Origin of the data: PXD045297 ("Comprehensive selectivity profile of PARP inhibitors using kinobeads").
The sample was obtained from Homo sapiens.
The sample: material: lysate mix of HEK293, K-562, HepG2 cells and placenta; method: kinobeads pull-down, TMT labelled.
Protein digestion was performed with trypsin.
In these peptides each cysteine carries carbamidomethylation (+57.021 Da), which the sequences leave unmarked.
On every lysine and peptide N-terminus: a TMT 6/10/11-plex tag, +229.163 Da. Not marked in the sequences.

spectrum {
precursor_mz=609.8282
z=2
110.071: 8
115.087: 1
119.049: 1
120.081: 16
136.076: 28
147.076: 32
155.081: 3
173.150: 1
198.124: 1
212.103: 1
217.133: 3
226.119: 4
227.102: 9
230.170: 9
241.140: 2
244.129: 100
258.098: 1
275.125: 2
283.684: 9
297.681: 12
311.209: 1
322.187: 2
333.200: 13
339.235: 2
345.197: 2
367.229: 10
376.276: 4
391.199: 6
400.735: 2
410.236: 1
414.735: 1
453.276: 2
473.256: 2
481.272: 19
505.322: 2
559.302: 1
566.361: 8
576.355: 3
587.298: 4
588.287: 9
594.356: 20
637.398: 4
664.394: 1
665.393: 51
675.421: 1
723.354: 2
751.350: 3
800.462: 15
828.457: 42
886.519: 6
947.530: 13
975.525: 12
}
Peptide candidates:
1) HNIAYFPQ (confidence 99%)
Calculated monoisotopic mass: 1217.6396 Da | Mass error: +1.8 ppm | Explained intensity: 84% | Backbone bonds with an ion: 7 of 7 | Species: Homo sapiens | Peptide ends: one end was not made by the enzyme
Peak annotations: y2 = 244.129, b4 = 665.393, b5 = 828.457, y1 = 147.076, imm Y = 136.076, b3 = 594.356, b2 = 481.272, imm F = 120.081, a5 = 800.462, b4^2+ = 333.200, a6 = 947.530, b6 = 975.525, b1 = 367.229, y2-NH3 = 227.102, whole tag = 230.170, imm H = 110.071, a3 = 566.361, y3 = 391.199, y2-H2O = 226.119, a4 = 637.398, a1 = 339.235, a2 = 453.276, b5^2+ = 414.735